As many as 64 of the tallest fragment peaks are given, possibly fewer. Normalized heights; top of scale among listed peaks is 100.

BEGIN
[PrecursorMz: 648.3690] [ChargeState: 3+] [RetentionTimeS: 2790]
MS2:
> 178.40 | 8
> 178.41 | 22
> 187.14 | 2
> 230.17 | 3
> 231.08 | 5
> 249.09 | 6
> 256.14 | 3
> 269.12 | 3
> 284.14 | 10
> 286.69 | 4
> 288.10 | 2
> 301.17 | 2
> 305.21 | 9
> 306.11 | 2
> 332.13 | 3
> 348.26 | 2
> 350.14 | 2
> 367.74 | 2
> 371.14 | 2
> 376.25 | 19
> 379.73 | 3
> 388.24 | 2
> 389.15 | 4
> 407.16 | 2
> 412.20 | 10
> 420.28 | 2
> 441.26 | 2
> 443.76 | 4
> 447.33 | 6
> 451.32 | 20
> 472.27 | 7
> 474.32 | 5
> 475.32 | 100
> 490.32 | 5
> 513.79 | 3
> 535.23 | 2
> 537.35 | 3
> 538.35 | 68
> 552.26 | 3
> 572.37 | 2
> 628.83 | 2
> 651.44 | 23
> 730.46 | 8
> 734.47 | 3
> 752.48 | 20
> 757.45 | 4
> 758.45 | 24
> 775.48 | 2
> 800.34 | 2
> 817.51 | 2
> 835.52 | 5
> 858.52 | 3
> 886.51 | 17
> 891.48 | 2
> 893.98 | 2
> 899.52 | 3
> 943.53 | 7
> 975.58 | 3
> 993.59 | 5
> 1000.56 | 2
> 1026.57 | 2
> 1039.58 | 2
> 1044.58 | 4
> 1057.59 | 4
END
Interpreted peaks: {"b2": 475.32, "y2": 538.35, "b4": 758.45, "y3": 651.44, "y4": 752.48, "y1": 451.32, "b1": 376.25, "b5": 886.51, "internal PW": 284.14, "internal PWQ": 412.20, "intact tag": 305.21, "a4": 730.46, "b6": 943.53, "internal TM[+15.9949]": 249.09, "a2": 447.33, "y7-CH4SO": 993.59, "y5-CH4SO": 835.52, "internal TM[+15.9949]-H2O": 231.08, "b7": 1044.58, "y7": 1057.59, "internal PW-CO": 256.14, "internal TM[+15.9949]T-H2O": 332.13, "y5": 899.52, "y4-H2O": 734.47, "a5": 858.52, "b3": 572.37, "b7-H2O": 1026.57, "y5-H2O²⁺": 441.26, "internal GTM[+15.9949]-H2O": 288.10, "y4-H2O²⁺": 367.74, "internal GTM[+15.9949]": 306.11, "y7-H2O": 1039.58, "internal TM[+15.9949]T": 350.14, "a1": 348.26, "internal GTM[+15.9949]T": 407.16, "y6": 1000.56}
First choice: [+304.2071]-AVPWQGTM[+15.9949]TLSK[+304.2071] (secure)
Molecular formula: C75[13C]14H145N17[15N]4O24S
Backbone bonds with an ion: 11 of 11
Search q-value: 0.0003
Protein match: Cystatin-C (CST3, P01034)
Protein positions: 129-140
Precursor neutral mass: 1942.085 Da
Termini: one end was not made by the enzyme

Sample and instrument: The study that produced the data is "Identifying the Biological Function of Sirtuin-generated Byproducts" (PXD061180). organism=Homo sapiens. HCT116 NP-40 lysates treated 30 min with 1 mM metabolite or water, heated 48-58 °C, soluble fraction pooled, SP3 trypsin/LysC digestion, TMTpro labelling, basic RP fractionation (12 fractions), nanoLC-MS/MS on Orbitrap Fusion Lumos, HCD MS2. Sample conditions: strain: HCT116; material: cell lysate; extract: soluble fraction after 48-58 °C heat gradient; multiplexed treatments: water control, O-acetyl-ADP-ribose, ADP-ribose, nicotinamide, NAD, AMP (1 mM each). Cleavage enzyme: trypsin. These are HCD spectra acquired on Orbitrap Fusion Lumos.